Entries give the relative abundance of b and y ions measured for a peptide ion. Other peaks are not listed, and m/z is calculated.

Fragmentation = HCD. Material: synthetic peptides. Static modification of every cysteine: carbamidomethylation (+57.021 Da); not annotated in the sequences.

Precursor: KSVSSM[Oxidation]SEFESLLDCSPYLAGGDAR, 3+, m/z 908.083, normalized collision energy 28
• (175.119,17) y1
• (246.156,32) y2
• (315.203,7) b3
• (460.235,31) y9(2+)
• (475.226,40) y5
• (546.263,44) y6
• (564.747,8) b10(2+)
• (608.264,12) b11(2+)
• (659.347,22) y7
• (822.410,8) y8
• (852.377,15) b8
• (919.463,100) y9
• (999.445,11) b9
• (1006.495,33) y10
• (1088.992,12) b19(2+)
• (1128.488,10) b10
• (1166.526,23) y11
• (1215.520,17) b11
• (1281.553,48) y12
• (1328.604,19) b12
• (1394.637,11) y13

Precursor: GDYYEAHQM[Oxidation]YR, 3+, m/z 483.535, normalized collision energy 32
• (173.056,30) b2
• (175.119,25) y1
• (336.119,8) b3
• (338.182,16) y2
• (375.671,70) y5(2+)
• (411.190,54) y6(2+)
• (475.711,49) y7(2+)
• (485.218,18) y3
• (557.243,100) y8(2+)
• (613.276,49) y4
• (638.774,28) y9(2+)
• (750.335,25) y5
• (821.372,23) y6
• (950.415,9) y7

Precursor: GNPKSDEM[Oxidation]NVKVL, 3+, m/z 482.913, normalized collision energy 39
• (132.102,69) y1
• (172.072,100) b2
• (231.170,35) y2
• (269.124,6) b3
• (359.265,60) y3
• (458.334,12) y4
• (484.251,3) b5
• (572.377,9) y5
• (599.278,11) b6
• (719.412,3) y6
• (728.321,15) b7
• (989.399,7) b9
• (1050.514,7) y9

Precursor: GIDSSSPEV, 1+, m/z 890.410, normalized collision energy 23
• (286.140,1) b3
• (344.182,100) y3
• (373.172,4) b4
• (431.214,25) y4
• (460.204,2) b5
• (518.246,4) y5
• (547.236,29) b6
• (605.278,3) y6
• (644.289,3) b7
• (720.305,5) y7
• (773.331,11) b8

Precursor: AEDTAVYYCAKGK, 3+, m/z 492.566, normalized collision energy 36
• (147.113,18) y1
• (201.087,65) b2
• (204.134,29) y2
• (282.152,3) y5(2+)
• (316.114,12) b3
• (332.229,42) y3
• (363.684,8) y6(2+)
• (403.266,36) y4
• (417.162,8) b4
• (445.215,15) y7(2+)
• (488.199,6) b5
• (494.750,8) y8(2+)
• (563.297,72) y5
• (587.267,4) b6
• (726.360,94) y6
• (889.424,100) y7
• (988.492,34) y8
• (1059.529,13) y9

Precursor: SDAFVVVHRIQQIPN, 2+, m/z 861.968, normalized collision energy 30
• (133.061,3) y1
• (203.066,8) b2
• (230.114,100) y2
• (274.103,37) b3
• (343.198,15) y3
• (421.172,33) b4
• (471.256,2) y4
• (506.272,3) b9(2+)
• (520.240,30) b5
• (562.814,3) b10(2+)
• (619.309,16) b6
• (626.844,19) b11(2+)
• (690.873,89) b12(2+)
• (718.377,4) b7
• (725.420,4) y12(2+)
• (747.415,59) b13(2+)
• (760.938,3) y13(2+)
• (795.941,3) b14(2+)
• (855.436,4) b8
• (868.500,12) y7
• (1005.559,26) y8
• (1011.537,6) b9
• (1104.627,21) y9
• (1124.621,8) b10
• (1203.696,23) y10
• (1252.680,6) b11
• (1302.764,9) y11
• (1380.738,7) b12
• (1493.822,22) b13